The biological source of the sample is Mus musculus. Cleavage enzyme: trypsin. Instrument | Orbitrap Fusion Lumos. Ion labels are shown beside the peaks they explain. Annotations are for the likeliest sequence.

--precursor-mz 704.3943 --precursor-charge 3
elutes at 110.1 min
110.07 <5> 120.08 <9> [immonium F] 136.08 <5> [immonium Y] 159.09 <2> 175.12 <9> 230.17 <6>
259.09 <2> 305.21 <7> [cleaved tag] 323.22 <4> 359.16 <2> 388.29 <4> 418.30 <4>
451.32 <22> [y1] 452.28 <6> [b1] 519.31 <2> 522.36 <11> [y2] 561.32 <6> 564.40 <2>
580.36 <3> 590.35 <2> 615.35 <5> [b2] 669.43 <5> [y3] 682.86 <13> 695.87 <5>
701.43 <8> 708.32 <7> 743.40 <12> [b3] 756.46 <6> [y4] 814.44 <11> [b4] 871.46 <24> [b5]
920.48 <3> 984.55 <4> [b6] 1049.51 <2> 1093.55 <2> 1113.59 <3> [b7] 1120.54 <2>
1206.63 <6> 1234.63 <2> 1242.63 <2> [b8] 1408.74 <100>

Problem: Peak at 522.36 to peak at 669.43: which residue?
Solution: The distance between the peaks is 147.07, which fits the residue mass of phenylalanine (F), 147.07.

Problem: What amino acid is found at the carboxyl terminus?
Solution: K = lysine.

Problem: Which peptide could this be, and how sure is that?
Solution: (tmtpro)-FYQAGLEELSFAK(tmtpro) (secure)

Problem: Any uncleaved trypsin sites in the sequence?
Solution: No missed cleavages.

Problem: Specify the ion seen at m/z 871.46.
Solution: mz=871.46; ion=b5; description=the first 5 residues (FYQAG), charge 1+